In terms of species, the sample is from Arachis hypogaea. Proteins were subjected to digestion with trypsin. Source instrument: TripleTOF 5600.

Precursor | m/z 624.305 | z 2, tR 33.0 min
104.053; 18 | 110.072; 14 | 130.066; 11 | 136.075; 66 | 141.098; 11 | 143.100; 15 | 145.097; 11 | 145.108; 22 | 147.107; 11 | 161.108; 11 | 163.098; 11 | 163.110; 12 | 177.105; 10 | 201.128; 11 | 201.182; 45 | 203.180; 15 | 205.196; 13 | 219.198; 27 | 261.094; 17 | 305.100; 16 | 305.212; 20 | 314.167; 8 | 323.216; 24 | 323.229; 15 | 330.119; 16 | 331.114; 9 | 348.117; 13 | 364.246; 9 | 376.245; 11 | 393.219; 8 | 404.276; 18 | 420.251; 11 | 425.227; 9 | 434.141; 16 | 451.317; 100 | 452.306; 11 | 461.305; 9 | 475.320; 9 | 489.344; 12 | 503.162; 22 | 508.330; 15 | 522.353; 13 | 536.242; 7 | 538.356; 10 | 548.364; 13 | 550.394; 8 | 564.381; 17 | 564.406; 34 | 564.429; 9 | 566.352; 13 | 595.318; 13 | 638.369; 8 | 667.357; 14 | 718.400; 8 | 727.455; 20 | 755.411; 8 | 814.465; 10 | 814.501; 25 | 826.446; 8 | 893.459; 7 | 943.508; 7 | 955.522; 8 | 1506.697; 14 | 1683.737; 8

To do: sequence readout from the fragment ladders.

Precursor m/z 624.305 at 2+ works out to 1246.595 Da neutral mass.

Reading from the C-terminal end, the y series starts at water plus a proton (19.018):
y1 451.317: +432.299 = K(+304.21)
y2 564.406: +113.089 = L/I
y3 727.455: +163.049 = Y
y4 814.501: +87.046 = S
Interval from the last y ion to the full peptide (MH+): 433.10 = an unassigned stretch

b ladder as read from the N-terminus, with a proton (1.007) as the base:
b ion 305.100: +304.093 = an unassigned stretch
b ion 434.141: +129.041 = E

These steps get as far as <gap 304.093>ESYLK(+304.21), leaving the gaps open. Mass does not tell L from I, so L stands for either.

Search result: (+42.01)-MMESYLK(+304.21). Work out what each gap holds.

304.093: (+42.01)-MM, 304.092 by calculation
Whole peptide: calculated 1246.624 Da, measured 1246.595.

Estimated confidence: 99%
Fragment ions:
- 451.317: y1
- 564.406: y2
- 727.455: y3
- 814.501: y4
- 943.508: y5
- 305.100: b2
- 434.141: b3
- 503.162: b4-H2O
- 348.117: int(MES)
- 104.053: imm M
- 136.075: imm Y
- 305.212: intact tag